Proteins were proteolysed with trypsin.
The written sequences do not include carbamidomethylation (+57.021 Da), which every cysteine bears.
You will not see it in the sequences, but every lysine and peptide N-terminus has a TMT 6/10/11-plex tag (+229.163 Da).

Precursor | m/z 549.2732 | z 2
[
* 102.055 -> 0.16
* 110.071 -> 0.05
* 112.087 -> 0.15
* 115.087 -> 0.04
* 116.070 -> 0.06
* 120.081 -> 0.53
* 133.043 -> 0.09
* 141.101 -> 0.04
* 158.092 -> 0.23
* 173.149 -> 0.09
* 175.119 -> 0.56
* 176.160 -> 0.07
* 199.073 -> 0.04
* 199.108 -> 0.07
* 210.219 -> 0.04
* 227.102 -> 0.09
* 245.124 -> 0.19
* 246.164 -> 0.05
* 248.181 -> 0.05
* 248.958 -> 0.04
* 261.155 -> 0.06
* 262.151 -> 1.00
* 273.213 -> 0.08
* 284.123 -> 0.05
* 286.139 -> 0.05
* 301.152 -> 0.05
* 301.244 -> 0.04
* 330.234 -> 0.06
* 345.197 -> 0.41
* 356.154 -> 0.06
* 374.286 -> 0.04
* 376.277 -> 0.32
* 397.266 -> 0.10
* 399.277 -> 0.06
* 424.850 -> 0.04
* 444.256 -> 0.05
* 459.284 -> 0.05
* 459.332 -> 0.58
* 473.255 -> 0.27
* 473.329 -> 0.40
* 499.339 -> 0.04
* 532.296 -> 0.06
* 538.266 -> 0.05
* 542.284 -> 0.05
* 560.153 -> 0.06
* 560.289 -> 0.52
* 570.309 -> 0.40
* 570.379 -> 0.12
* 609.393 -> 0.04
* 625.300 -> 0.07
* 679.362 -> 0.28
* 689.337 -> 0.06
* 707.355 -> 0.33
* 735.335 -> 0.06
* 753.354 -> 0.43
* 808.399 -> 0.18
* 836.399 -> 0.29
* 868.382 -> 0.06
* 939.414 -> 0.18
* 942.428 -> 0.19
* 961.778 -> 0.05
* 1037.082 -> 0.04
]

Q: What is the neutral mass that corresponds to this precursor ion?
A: Neutral mass: 1096.532 Da; formula: (m/z − 1.00728) × 2.

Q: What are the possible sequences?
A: DQSFESR - 99%

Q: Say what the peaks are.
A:
175.119  y1
262.151  y2
538.266  y4
625.300  y5
753.354  y6
345.197  b1
473.255  b2
560.289  b3
707.355  b4
836.399  b5
158.092  y1-NH3
245.124  y2-NH3
532.296  a3
679.362  a4
808.399  a5
102.055  imm(E)
112.087  imm(R-NH3)
120.081  imm(F)

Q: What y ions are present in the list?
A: y1, y2, y4, y5 and y6.

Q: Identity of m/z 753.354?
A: Identity of m/z 753.354: y6 - the last 6 residues (QSFESR), charge 1+.

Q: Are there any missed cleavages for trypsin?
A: None.

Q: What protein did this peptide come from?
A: Mitogen-activated protein kinase 14 (MAPK14, Q16539), residues 324 to 330.